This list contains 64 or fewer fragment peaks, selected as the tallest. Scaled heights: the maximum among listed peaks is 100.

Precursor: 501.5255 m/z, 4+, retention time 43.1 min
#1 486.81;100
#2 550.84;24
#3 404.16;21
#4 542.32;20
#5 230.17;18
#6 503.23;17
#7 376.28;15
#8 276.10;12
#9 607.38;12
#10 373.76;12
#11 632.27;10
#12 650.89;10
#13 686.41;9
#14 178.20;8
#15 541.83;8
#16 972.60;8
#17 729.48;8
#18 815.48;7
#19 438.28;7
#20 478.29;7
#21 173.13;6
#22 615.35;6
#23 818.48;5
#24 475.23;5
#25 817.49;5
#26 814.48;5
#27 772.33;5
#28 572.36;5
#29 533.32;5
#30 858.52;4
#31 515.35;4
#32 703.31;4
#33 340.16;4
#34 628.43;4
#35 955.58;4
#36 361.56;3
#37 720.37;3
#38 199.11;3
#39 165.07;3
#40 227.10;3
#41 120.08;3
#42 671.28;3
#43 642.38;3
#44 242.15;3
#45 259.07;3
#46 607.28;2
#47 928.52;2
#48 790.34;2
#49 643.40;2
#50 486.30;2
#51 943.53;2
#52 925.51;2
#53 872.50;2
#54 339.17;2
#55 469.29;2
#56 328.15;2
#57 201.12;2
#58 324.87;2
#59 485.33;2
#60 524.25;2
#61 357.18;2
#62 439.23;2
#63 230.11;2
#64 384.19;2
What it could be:
1. M[Oxidation]QQVEASLQPETLRK[TMT6plex] (prob. 0.99)
Modifications: oxidation on M1 and a TMT 6/10/11-plex tag on K15
Formula: C82[13C]4H148N23[15N]O28S
Explained intensity: 82%
Backbone bonds with an ion: 12 of 14
Neutral mass: 2002.073 Da
Stretches of unproven order: T12-R14
Explained peaks:
internal SL-CO	173.13
internal PE-CO	199.11
internal SL	201.12
internal PE	227.10
cleaved tag	230.17
internal LQ	242.15
b(2)-NH3	259.07
b(2)	276.10
y(6) 3+	324.87
internal PET	328.15
internal QVE-H2O	339.17
b(3)-CH4SO	340.16
internal QVE	357.18
y(4) 2+	373.76
y(1)	376.28
b(3)	404.16
y(5) 2+	438.28
b(4)-CH4SO	439.23
a(4)	475.23
y(6)-NH3 2+	478.29
y(6) 2+	486.81
b(4)	503.23
y(2)-NH3	515.35
y(7)-H2O 2+	541.83
y(7)-NH3 2+	542.32
y(7) 2+	550.84
y(8) 2+	607.38
y(3)-NH3	628.43
b(5)	632.27
y(9)-NH3 2+	642.38
y(9) 2+	650.89
y(10) 2+	686.41
b(6)	703.31
y(4)-NH3	729.48
b(7)-H2O	772.33
b(7)	790.34
y(5)-NH3	858.52
y(14) 2+	928.52
y(6)-NH3	955.58
y(6)	972.60

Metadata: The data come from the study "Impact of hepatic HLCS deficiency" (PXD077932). Species sampled: Mus musculus. Sample details: run type: fraction series; material: liver; genotype: Hlcs floxed; time: 24 h fasted; tmt mix: eGFP-injected control and iCre-injected Hlcs liver knockout; fraction: 21. Proteolytic enzyme: trypsin. Precursors were fragmented using HCD; instrument: Orbitrap Fusion Lumos.